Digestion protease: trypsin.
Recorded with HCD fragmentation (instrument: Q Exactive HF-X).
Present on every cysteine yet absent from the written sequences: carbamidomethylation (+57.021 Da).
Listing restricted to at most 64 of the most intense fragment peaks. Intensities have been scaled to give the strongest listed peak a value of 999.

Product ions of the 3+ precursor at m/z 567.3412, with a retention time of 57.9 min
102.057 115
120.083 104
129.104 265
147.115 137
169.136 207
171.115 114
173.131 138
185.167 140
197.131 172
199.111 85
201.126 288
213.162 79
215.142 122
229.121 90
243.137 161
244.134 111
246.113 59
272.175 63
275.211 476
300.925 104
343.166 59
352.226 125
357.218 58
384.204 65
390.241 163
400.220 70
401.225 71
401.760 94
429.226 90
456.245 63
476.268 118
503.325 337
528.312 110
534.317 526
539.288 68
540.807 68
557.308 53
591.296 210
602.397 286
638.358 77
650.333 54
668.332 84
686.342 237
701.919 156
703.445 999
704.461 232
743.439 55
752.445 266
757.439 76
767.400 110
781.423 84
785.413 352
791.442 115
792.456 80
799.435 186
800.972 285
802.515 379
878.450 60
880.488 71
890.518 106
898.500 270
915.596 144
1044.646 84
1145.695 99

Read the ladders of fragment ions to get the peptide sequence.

Neutral precursor mass: 1699.002 Da, from m/z 567.3412 at charge 3+.

y series (read from the C-terminus; start 19.018, water plus a proton):
y1 147.115: +128.097 = K
y2 275.211: +128.096 = K
y3 390.241: +115.030 = D
y4 503.325: +113.084 = L/I
y5 602.397: +99.072 = V
y6 703.445: +101.048 = T
y7 802.515: +99.070 = V
y8 915.596: +113.081 = L/I
y9 1044.646: +129.050 = E
y10 1145.695: +101.049 = T
Going from the last y ion to the whole peptide (MH+): 554.31 = residues left unassigned

b ladder from the N-terminus, baseline proton = 1.007:
b2 197.131: +196.124 = a gap (could be P + V, in either order)
b? 785.413: +588.282 = residues left unassigned
b? 898.500: +113.087 = L/I

The complement of y 1145.695 lies 358.19 from b 197.131: residues left unassigned

These steps get as far as (196.124 Da)(358.19 Da)TELVTVLDKK, leaving the gaps open. L is written for L/I.

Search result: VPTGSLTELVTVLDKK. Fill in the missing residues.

196.124 Da is VP, whose residues add up to 196.121.
358.19 Da is TGSL, whose residues add up to 358.185.
The whole peptide comes to 1698.977 Da, against 1699.002 measured.

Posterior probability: 99%
Assignments: {"imm E": 102.06, "y1-H2O": 129.10, "y1": 147.12, "a2": 169.14, "internal PT-CO": 171.12, "internal SL-CO": 173.13, "internal LV-CO": 185.17, "b2": 197.13, "internal PT": 199.11, "internal SL": 201.13, "internal LV": 213.16, "internal LT": 215.14, "internal LD": 229.12, "internal EL": 243.14, "internal DK": 244.13, "internal TGS": 246.11, "y2": 275.21, "internal PTGS": 343.17, "y6²⁺": 352.23, "internal LDK": 357.22, "y3": 390.24, "y7²⁺": 401.76, "y4": 503.33, "y15³⁺": 534.32, "y5": 602.40, "b7-H2O": 638.36, "y13²⁺": 701.92, "y6": 703.45, "y14-H2O²⁺": 743.44, "y14²⁺": 752.45, "b8-H2O": 767.40, "b8": 785.41, "y15-NH3²⁺": 792.46, "y15²⁺": 800.97, "y7": 802.52, "b9-H2O": 880.49, "b9": 898.50, "y8": 915.60, "y9": 1044.65, "y10": 1145.70}